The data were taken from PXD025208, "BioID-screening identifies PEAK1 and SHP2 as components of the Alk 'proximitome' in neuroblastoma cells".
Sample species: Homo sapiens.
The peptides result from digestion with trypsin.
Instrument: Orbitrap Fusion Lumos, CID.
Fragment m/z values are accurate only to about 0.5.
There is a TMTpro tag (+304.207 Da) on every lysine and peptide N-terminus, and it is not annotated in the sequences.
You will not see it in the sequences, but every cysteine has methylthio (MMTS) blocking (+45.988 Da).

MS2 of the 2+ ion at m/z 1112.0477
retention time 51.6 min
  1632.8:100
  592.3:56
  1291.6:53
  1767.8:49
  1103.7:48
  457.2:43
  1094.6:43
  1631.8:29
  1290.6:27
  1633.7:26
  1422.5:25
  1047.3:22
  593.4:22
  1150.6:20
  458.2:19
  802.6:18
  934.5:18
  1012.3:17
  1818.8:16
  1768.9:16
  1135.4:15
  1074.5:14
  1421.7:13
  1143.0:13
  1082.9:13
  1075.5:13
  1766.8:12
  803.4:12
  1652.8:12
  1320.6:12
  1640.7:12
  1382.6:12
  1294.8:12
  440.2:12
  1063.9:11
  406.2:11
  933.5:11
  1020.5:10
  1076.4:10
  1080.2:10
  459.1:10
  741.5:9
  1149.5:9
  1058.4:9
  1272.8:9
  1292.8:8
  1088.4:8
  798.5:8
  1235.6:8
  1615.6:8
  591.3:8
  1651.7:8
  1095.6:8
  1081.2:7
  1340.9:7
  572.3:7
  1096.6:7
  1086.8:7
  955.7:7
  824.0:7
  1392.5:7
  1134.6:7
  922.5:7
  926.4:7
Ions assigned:
mz,ion
457.2,y(4)
572.3,y(5)
1074.5,y(10)
1290.6,y(12)
1421.7,y(13)
1631.8,y(15)
406.2,b(1)
592.3,b(3)
802.6,b(5)
933.5,b(6)
1020.5,b(7)
1149.5,b(8)
1651.7,b(13)
1766.8,b(14)
440.2,y(4)-NH3
593.4,b(3) M+1
Best hit: TGEPLMSESTSNIDQGPR
Match confidence: high
Competing matches: nothing close
Monoisotopic mass: 2222.0810 Da | Precursor mass error: -0.1 ppm | Backbone bonds with an ion: 8 of 17 | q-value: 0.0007 | Measured neutral mass: 2222.081 Da